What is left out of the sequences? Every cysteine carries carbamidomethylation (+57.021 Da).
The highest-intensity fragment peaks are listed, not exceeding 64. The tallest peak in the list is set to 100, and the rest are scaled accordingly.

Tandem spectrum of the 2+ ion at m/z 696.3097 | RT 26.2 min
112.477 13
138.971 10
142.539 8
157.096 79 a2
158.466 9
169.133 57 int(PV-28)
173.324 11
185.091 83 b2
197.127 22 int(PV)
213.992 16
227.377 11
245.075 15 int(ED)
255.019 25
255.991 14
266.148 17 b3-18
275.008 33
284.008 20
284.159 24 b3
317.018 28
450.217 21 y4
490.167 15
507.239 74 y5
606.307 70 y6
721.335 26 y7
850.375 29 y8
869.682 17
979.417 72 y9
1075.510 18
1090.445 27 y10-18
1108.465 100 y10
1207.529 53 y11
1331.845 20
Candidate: SPVEEEDVGSSEK
ID confidence: almost certain
Modifications: none; Precursor mass error: -3.7 ppm; Cleavages seen: 8 of 12; Organism: Homo sapiens; Order not fixed by the main ion series: S1-P2, S10-K13

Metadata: Sample origin: Homo sapiens. MS/MS fragmentation: HCD.